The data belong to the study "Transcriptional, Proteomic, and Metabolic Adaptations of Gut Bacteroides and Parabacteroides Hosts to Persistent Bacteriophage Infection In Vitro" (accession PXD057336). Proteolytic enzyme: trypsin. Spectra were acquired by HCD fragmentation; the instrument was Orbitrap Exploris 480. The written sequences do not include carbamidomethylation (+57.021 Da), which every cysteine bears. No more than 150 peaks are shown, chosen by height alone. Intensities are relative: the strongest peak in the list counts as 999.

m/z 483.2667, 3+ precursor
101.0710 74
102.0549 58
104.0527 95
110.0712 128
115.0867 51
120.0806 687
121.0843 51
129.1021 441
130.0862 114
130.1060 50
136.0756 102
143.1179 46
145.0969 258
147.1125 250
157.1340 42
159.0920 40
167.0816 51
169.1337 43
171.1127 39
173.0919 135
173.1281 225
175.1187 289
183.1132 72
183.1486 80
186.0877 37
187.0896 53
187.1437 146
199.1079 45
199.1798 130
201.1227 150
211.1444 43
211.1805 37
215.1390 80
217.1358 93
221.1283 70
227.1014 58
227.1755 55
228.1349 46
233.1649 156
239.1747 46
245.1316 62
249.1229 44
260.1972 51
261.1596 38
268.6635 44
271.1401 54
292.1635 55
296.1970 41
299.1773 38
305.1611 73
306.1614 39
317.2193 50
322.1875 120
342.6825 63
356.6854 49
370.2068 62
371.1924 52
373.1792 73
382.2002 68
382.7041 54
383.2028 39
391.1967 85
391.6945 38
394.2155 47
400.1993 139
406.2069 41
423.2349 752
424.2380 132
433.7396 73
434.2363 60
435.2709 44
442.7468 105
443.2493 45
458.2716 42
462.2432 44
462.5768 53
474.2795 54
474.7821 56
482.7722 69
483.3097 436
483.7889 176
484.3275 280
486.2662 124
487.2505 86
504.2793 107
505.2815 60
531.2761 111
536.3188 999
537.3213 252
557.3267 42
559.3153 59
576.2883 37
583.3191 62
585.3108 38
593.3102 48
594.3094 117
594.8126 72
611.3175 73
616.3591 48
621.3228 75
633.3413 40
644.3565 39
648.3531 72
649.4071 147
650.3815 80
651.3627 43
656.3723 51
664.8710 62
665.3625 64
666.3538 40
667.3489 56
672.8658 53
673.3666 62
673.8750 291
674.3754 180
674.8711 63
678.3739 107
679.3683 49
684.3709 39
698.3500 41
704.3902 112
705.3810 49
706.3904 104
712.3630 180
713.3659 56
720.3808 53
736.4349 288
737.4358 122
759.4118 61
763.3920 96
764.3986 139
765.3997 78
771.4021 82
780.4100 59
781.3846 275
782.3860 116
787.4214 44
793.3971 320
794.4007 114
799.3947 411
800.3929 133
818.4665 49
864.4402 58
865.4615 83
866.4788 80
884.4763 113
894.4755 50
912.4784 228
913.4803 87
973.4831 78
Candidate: TN[Deamidated]RIPESIITFR
ID confidence: 99%
Other candidates: n/a
Precursor error: -3.3 ppm; Cleavages seen: 11 of 11; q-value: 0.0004; Order taken from the database: none
Fragment annotation:
y4	536.3188
y3	423.2349
imm F	120.0806
b7	799.3947
y11++	673.8750
y1	175.1187
y6	736.4349
b7-H2O	781.3846
y4 isotope	537.3213
b8	912.4784
int SI-CO	173.1281
y11++ isotope	674.3754
b6	712.3630
int SI	201.1227
y5	649.4071
int IT-CO	187.1437
b7++	400.1993
b7 isotope	800.3929
y3 isotope	424.2380
int II-CO	199.1798
b4	486.2662
y6 isotope	737.4358
y2	322.1875
b7-H2O isotope	782.3860
b9-H2O++	504.2793
b8 isotope	913.4803
b7-H2O++	391.1967
a7	771.4021
int IT	215.1390
int IP-CO	183.1486
y2-NH3	305.1611
b3	373.1792
int SI-H2O	183.1132
int TF-CO	221.1283
y11-NH3++	665.3625
y11++ 2nd isotope	674.8711
y11-H2O++	664.8710
b5	583.3191
int PE	227.1014
imm E	102.0549
b6 isotope	713.3659
b5++	292.1635
int II	227.1755
imm F isotope	121.0843
b8-H2O	894.4755
b6++	356.6854
y10++	616.3591
int ESII	443.2493
int PE-CO	199.1079
int TF	249.1229
y4++	268.6635
int IP	211.1444
a4	458.2716
y3-NH3	406.2069
a6	684.3709
b7-H2O++ isotope	391.6945